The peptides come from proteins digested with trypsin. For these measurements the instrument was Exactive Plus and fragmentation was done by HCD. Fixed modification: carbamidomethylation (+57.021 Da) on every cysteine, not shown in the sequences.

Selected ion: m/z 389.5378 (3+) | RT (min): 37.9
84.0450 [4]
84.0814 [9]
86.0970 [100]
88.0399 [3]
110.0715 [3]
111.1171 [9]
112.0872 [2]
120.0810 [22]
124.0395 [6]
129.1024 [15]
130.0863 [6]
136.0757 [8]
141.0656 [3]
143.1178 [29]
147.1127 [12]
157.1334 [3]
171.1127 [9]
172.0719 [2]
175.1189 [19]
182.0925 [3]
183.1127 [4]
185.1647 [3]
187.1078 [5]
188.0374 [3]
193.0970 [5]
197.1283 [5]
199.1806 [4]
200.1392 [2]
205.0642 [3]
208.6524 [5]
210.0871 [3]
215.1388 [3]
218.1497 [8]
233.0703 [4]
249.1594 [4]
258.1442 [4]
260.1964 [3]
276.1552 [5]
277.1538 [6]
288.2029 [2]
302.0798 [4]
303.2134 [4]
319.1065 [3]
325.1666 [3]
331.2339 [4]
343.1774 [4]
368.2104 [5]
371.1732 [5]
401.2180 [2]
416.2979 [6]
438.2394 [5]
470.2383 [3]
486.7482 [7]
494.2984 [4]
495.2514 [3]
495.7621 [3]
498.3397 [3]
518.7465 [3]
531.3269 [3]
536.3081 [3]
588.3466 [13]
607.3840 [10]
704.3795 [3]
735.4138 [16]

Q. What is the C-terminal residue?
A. That is arginine (R).

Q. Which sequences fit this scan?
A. INGM[+15.9949]FGDIKR
Confidence: 99%

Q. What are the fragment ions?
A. [(84.0814, "imm. K-NH3"), (86.0970, "imm. L/I"), (88.0399, "imm. D"), (112.0872, "imm. R-NH3"), (120.0810, "imm. F"), (172.0719, "int. NG"), (175.1189, "y1"), (200.1392, "a2"), (205.0642, "int. GM[+15.9949]"), (208.6524, "y3^2"), (303.2134, "y2"), (319.1065, "int. NGM[+15.9949]"), (368.2104, "y6^2"), (416.2979, "y3"), (438.2394, "y8-CH4SO^2"), (470.2383, "y8^2"), (518.7465, "y9-NH3^2"), (531.3269, "y4"), (588.3466, "y5"), (735.4138, "y6")]

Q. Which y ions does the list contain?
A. y1, y2, y3, y4, y5, y6 and y8.